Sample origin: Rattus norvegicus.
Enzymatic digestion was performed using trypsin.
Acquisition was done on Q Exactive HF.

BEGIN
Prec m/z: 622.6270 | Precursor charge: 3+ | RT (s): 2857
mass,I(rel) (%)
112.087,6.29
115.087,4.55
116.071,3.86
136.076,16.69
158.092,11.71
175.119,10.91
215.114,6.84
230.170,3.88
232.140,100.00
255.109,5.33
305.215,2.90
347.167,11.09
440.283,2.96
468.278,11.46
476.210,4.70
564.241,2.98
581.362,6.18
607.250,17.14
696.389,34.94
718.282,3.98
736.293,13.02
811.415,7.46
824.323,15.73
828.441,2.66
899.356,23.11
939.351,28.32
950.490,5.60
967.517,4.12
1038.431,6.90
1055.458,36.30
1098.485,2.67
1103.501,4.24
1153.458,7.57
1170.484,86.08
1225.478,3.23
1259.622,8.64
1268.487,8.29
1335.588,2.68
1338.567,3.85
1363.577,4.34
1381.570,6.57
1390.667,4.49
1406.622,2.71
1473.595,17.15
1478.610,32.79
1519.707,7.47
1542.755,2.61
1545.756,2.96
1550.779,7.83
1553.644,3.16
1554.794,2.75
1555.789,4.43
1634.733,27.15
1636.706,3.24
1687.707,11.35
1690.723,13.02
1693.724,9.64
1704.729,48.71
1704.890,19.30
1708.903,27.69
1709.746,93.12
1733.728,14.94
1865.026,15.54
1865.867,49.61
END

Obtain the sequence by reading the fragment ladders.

The precursor at m/z 622.6270, charge 3+, has a neutral mass of 1864.859 Da.

y ladder (C-terminus first), start = water + proton (19.018):
y1 175.119: +156.101 = R
y2 232.140: +57.021 = G
y3 347.167: +115.027 = D
y4 476.210: +129.043 = E
y5 607.250: +131.040 = M
y6 736.293: +129.043 = E
y7 899.356: +163.063 = Y
y8 1055.458: +156.102 = R
y9 1170.484: +115.026 = D
From the final y ion to the whole peptide (MH+): 695.38 = an unassigned stretch

Here is the b series, read from the N-terminus and starting from a proton (1.007):
b1 468.278: +467.271 = Y with the terminal +304.21
b2 581.362: +113.084 = L/I
b3 696.389: +115.027 = D
b4 811.415: +115.026 = D
b5 967.517: +156.102 = R
b7 1259.622: +292.105 = a gap that could be E + Y
b8 1390.667: +131.045 = M
b9 1519.707: +129.040 = E
b10 1634.733: +115.026 = D
Going from the last b ion to the whole peptide (MH+ minus water): 213.12 = a gap that could be G + R, or N + V

The peptide comes out as [+304.2071]-YLDDRYEMEDGR, calculated mass 1864.859 Da. These steps cannot tell L from I.

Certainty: 99%
Fragment ions: 232.140 y2 | 1170.484 y9 | 1865.867 parent | 1055.458 y8 | 696.389 b3 | 1634.733 b10 | 899.356 y7 | 607.250 y5 | 136.076 imm. Y | 736.293 y6 | 158.092 y1-NH3 | 468.278 b1 | 347.167 y3 | 175.119 y1 | 1259.622 b7 | 1268.487 y10-NH3 | 1153.458 y9-NH3 | 1519.707 b9 | 811.415 b4 | 1038.431 y8-NH3 | 215.114 y2-NH3 | 1381.570 y11-NH3 | 112.087 imm. R-NH3 | 581.362 b2 | 950.490 b5-NH3 | 476.210 y4 | 1390.667 b8 | 967.517 b5 | 718.282 y6-H2O | 564.241 DRYE internal | 440.283 a1 | 305.215 whole tag